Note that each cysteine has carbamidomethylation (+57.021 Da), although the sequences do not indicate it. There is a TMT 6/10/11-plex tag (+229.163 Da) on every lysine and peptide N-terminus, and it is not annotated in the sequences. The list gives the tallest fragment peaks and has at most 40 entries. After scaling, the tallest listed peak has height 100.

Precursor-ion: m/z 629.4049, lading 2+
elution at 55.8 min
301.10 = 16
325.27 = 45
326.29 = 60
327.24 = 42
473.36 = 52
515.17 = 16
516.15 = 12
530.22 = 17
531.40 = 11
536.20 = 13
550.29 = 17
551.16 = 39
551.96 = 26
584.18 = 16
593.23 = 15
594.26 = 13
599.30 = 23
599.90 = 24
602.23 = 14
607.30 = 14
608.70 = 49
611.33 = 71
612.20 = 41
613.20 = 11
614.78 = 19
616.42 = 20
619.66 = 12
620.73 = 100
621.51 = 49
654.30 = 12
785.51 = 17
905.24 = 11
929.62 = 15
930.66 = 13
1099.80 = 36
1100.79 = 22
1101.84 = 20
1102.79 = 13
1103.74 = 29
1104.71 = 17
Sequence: VSNVRPK
Match probability: 85%
Intensity explained: 27%; From protein: USP6 N-terminal-like protein (USP6NL, Q92738); Taxon: Homo sapiens; Order not shown by the fragments: S2-N3, V4-R5, P6-K7
Assignments: 301.10 (a1); 473.36 (y2); 530.22 (b3); 611.33 (y3-18 or b4-18); 620.73 (parent-18^2); 785.51 (b5); 929.62 (y6)

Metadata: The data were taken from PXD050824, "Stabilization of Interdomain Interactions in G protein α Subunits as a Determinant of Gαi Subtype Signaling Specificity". The sample analysed here came from Homo sapiens. The protease used was trypsin. Data were collected with CID fragmentation on Orbitrap Fusion. Fragment tolerance: 0.5 m/z.